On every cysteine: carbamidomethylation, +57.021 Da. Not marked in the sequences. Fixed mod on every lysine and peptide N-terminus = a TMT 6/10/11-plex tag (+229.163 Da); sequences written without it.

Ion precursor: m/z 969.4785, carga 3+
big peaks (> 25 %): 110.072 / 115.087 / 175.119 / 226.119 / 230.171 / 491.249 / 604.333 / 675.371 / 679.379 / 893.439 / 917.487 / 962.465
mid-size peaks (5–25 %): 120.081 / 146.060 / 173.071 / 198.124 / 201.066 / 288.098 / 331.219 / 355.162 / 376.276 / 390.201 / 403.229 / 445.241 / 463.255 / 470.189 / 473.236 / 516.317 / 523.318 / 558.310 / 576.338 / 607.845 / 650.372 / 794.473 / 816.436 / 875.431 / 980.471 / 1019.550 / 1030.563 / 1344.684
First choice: CTLAW[+31.9898]SLPQEDGGAEITHYIVER [90%]
PTMs: dioxidation on W5 | Matched intensity: 78% | Cleavages seen: 14 of 22 | Protein match: Titin (Ttn, A2ASS6) | Location: 30946-30968 | Neutral mass: 2905.414 Da | Stretches of unproven order: L7-D11, G12-E15, V21-E22
Peak identities: 675.371 -> b4, 230.171 -> whole tag, 604.333 -> b3, 491.249 -> b2, 893.439 -> b5, 226.119 -> internal PQ, 175.119 -> y1, 110.072 -> imm H, 917.487 -> y7, 679.379 -> y5, 962.465 -> b6-H2O, 355.162 -> internal PQE, 980.471 -> b6, 516.317 -> y4, 403.229 -> y3, 390.201 -> b1, 1030.563 -> y8, 470.189 -> internal PQED, 463.255 -> a2, 576.338 -> a3, 816.436 -> y6, 1344.684 -> y12, 875.431 -> b5-H2O, 198.124 -> internal PQ-CO, 473.236 -> b2-H2O

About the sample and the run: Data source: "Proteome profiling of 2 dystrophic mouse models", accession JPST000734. In terms of species, the sample is from Mus musculus. Sample details: strain: C57BL/6 background; material: tibialis anterior muscle; health: mixed: healthy and Duchenne muscular dystrophy models; time: 80 weeks of age; multiplexed genotypes: wild type, mdx, mdx52 (3 mice each); fraction: IEF fraction 45. The digesting enzyme was trypsin. Spectra from Q Exactive, fragmentation method HCD.